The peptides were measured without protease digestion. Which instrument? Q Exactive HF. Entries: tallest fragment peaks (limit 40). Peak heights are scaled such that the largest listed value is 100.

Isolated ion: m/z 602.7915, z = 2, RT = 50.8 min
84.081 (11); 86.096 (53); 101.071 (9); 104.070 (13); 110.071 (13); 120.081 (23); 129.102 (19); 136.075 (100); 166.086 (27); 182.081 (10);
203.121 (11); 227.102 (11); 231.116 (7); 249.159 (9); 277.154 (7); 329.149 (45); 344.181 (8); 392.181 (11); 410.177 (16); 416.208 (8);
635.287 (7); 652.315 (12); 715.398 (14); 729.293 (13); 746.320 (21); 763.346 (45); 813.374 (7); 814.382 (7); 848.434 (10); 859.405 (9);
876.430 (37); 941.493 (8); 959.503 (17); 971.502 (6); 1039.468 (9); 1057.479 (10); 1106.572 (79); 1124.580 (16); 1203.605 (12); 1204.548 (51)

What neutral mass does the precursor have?
1203.568 Da, i.e. (m/z − 1.00728) × 2.

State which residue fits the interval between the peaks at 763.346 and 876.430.
Difference 113.084, in line with leucine or isoleucine (L/I) (residue mass 113.084).

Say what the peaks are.
mz,ion
86.096,imm(L/I)
101.071,imm(Q)
110.071,imm(H)
120.081,imm(F)
136.075,imm(Y)
166.086,y1
249.159,int. IY-CO
277.154,int. IY
329.149,y2
410.177,b4
635.287,b6
746.320,b7-NH3
763.346,b7
848.434,a8
859.405,b8-NH3
876.430,b8

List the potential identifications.
- SAHNPQQIYF (prob. 0.99)

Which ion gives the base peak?
m/z 136.075: imm(Y), the immonium ion of tyrosine.

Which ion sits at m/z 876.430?
The signal at m/z 876.430 is annotated b8: the first 8 residues (SAHNPQQI), charge 1+.